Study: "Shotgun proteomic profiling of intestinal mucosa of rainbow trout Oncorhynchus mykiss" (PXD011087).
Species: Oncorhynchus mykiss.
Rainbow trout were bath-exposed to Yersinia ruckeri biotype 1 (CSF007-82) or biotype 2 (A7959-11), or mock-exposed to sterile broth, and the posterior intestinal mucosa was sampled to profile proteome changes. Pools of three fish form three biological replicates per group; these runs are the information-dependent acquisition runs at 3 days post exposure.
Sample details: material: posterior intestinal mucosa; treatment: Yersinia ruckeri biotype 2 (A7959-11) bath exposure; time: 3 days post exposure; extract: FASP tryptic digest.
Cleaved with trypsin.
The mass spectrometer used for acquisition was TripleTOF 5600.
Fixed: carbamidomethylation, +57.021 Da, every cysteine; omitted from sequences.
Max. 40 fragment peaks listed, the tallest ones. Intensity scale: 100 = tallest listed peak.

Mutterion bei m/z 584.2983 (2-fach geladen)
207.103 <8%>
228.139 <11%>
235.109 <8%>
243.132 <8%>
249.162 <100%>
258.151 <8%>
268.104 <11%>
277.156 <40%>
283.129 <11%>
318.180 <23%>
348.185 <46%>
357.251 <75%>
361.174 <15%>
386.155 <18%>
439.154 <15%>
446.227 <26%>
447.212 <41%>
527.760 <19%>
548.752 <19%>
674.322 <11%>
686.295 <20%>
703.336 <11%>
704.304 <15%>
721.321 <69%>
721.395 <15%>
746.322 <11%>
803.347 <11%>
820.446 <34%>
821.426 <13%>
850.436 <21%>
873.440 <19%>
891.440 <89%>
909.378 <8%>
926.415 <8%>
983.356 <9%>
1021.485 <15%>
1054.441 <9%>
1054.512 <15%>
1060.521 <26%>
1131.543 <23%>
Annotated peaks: 235.109 is int(YA), 249.162 is a2, 277.156 is b2, 318.180 is y3, 348.185 is b3, 361.174 is y6^2, 446.227 is y8^2, 447.212 is y4, 527.760 is y9^2, 703.336 is y6-H2O, 704.304 is y6-NH3, 850.436 is b7, 873.440 is y8-H2O, 891.440 is y8, 1021.485 is b9, 1054.512 is y9
Putative peptide: LYAVHHEGNK
Conf.: confident, 99%
Mods: none | Molecular formula: C52H78N16O15 | Error: -1.0 ppm